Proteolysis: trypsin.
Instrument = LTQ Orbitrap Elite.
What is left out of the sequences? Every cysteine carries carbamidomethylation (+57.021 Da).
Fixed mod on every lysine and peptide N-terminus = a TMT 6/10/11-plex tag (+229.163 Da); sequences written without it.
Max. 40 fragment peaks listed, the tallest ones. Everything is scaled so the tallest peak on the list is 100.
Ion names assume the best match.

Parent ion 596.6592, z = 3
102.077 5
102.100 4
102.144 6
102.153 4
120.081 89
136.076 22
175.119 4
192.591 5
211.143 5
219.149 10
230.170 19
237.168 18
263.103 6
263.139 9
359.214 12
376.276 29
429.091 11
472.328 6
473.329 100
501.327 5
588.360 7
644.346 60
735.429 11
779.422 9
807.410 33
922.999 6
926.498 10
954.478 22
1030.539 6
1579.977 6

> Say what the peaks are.
376.276 y1 +K; 473.329 y2 +P; 237.168 y2^2; 588.360 y3 +D; 735.429 y4 +F; 359.214 b1 +E; 644.346 b4 +LGD; 807.410 b5 +Y; 954.478 b6 +F; 501.327 a3; 263.103 int(FD); 120.081 immonium F; 136.076 immonium Y; 230.170 intact tag

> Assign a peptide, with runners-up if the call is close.
ELGDYFVFDPK, 99%

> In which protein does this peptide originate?
Protein diaphanous homolog 1 (Diaph1, F1M775), residues 1110 to 1120.

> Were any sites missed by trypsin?
No.